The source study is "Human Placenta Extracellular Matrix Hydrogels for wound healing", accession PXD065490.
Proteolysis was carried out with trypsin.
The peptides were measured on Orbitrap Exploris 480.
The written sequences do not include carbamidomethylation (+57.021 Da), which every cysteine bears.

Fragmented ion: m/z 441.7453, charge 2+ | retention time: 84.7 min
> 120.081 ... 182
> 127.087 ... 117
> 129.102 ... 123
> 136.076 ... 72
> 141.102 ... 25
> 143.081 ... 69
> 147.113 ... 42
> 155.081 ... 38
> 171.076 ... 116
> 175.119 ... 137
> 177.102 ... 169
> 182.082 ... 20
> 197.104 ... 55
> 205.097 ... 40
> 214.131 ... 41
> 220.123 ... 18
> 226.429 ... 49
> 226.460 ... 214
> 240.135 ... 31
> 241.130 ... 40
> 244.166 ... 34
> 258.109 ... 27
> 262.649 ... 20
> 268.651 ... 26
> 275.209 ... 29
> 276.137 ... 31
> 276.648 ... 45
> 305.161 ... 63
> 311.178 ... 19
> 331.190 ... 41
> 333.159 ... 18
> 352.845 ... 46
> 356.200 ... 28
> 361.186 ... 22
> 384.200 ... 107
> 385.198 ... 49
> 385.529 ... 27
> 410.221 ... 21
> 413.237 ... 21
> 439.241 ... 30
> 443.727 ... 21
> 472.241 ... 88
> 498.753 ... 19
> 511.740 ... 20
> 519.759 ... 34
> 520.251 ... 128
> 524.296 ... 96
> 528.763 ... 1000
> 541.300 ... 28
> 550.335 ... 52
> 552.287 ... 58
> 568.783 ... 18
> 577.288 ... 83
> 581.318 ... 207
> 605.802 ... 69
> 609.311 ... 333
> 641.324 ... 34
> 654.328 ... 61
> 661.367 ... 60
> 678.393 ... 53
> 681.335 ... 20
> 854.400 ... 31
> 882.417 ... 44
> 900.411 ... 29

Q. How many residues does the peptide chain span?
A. It contains 7 residues.

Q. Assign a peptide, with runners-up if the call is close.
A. GFQFQKK, 98%

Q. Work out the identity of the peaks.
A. immonium F at 120.08, y1-H2O at 129.10, y1 at 147.11, a2 at 177.10, b2 at 205.10, y2 at 275.21, a3 at 305.16, y5-NH3²⁺ at 331.19, b3 at 333.16, y6²⁺ at 413.24, y4 at 550.34, y5-NH3 at 661.37, y5 at 678.39

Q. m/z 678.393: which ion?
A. The annotation at m/z 678.393 is y5, which stands for the last 5 residues (QFQKK), charge 1+.